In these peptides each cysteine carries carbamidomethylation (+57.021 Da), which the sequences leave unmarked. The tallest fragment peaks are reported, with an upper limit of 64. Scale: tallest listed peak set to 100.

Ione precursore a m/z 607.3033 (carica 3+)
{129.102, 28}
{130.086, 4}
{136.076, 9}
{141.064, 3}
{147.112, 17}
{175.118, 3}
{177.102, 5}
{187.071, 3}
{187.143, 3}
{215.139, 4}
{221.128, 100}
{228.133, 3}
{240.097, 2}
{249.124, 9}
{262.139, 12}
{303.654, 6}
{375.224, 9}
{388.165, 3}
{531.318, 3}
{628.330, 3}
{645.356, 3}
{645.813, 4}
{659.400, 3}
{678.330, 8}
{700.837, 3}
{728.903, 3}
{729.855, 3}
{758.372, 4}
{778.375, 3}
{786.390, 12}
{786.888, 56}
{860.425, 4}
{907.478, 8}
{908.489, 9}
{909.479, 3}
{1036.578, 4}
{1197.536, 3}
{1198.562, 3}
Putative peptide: TFGGSDGYKYVNGVLDK (99%)
Elemental formula: C82H122N20O27
Bond coverage: 8 of 16
Measured neutral mass: 1818.888 Da
Peak assignments:
129.102	y1-H2O
130.086	y1-NH3
136.076	imm. Y
147.112	y1
221.128	a2
249.124	b2
262.139	y2
375.224	y3
531.318	y5
628.330	y11++
645.356	y6
786.390	y15++
907.478	y8
908.489	y8 iso1

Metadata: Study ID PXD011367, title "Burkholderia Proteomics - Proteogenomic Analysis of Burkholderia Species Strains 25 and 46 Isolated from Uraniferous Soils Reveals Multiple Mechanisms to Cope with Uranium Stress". The sample originates from Burkholderia sp. H5.7(2011). Sample conditions: strain: SRS-46; genome: SAMN08567954; material: cells; treatment: untreated (no uranium); dose: 0 µM uranium; time: 1 day; medium: 4 M medium with 0.04% yeast extract. The proteins underwent trypsin digestion. Mass spectrometer: Q Exactive.